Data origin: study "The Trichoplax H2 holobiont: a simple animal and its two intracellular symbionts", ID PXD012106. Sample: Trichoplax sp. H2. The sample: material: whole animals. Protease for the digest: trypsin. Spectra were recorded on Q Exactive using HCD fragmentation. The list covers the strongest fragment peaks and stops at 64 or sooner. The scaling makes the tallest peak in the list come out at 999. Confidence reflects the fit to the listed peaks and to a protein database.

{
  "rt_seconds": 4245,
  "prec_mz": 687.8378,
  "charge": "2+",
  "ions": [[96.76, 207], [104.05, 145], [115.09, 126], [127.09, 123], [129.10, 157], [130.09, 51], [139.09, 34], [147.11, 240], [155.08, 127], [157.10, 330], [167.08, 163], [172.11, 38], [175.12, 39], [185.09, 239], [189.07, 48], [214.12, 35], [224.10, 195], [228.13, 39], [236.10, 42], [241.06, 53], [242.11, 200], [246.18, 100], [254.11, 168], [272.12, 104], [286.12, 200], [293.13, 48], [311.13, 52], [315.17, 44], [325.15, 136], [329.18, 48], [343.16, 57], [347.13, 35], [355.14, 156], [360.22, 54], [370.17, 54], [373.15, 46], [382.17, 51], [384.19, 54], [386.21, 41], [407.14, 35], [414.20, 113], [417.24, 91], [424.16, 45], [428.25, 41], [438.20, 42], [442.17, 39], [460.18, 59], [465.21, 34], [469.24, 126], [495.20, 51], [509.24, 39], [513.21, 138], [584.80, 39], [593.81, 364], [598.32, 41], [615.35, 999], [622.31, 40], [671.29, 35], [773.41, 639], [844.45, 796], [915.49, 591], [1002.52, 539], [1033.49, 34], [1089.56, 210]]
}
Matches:
  MGPSSAASAPTGNVK (99%)
Monoisotopic mass: 1373.6609 Da
Error: +0.1 ppm
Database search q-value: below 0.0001
Protein: GTP-binding protein o-rab1 (TRIADDRAFT_49844, B3RKM7)
Position in protein: 173-187
Measured neutral mass: 1373.661 Da
Order not shown by the fragments: M1-G2, S8-A9, P10-T11
Fragment matches: 615.35 = y6 | 844.45 = y9 | 773.41 = y8 | 915.49 = y10 | 1002.52 = y11 | 593.81 = y13++ | 157.10 = internal-PS-CO | 147.11 = y1 | 185.09 = internal-PS | 1089.56 = y12 | 286.12 = b3 | 242.11 = internal-GPS | 224.10 = internal-GPS-H2O | 254.11 = internal-PSS-H2O | 167.08 = internal-PS-H2O | 129.10 = y1-H2O | 355.14 = b4-H2O | 104.05 = Imm-M | 513.21 = b6-H2O | 155.08 = internal-GP | 469.24 = internal-PTGNV | 127.09 = internal-GP-CO | 414.20 = internal-PSSAA | 272.12 = internal-PSS | 246.18 = y2 | 417.24 = y4 | 460.18 = b5 | 343.16 = internal-PSSA | 370.17 = internal-PTGN | 360.22 = y3 | 130.09 = y1-NH3 | 189.07 = b2 | 373.15 = b4 | 598.32 = y6-NH3 | 584.80 = y13-H2O++ | 442.17 = b5-H2O | 214.12 = internal-NV | 671.29 = b8-H2O